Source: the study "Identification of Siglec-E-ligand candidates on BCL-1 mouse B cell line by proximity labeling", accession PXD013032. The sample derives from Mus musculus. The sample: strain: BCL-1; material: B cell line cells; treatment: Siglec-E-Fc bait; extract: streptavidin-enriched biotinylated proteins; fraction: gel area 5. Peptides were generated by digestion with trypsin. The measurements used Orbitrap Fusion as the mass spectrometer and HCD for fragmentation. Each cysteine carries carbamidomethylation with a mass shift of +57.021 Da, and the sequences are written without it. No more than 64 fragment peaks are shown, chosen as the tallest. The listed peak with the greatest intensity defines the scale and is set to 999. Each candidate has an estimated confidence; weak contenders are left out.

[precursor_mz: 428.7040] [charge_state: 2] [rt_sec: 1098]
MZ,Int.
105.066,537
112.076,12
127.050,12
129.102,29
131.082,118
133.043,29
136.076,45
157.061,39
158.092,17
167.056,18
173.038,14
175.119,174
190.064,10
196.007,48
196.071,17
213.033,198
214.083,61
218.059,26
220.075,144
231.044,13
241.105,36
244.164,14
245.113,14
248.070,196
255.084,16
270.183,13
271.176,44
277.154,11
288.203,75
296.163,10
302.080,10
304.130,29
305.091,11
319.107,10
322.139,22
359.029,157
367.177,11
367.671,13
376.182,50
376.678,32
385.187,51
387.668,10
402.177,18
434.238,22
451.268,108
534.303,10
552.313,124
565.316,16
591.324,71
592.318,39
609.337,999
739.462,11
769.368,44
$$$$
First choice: SCGTYLR [very high]
Mods: only the fixed ones; Calculated mass: 855.3909 Da; Precursor error: +3.0 ppm; Explained intensity: 61%; Backbone bonds with an ion: 6 of 6; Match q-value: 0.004; Protein's organism: Mus musculus; Precursor neutral mass: 855.393 Da
What each peak is:
y1: 175.119
y2: 288.203
y3: 451.268
y4: 552.313
y5: 609.337
y6: 769.368
y6^2: 385.187
b2: 248.070
b3: 305.091
y1-NH3: 158.092
y2-NH3: 271.176
y3-NH3: 434.238
y4-H2O: 534.303
y5-H2O: 591.324
y5-H2O^2: 296.163
y6-H2O^2: 376.182
y6-NH3^2: 376.678
a2: 220.075
CG-CO internal: 190.064
CG internal: 218.059
YL internal: 277.154
GTY-H2O internal: 304.130
CGT internal: 319.107
GTY internal: 322.139
immonium C(cam): 133.043
immonium Y: 136.076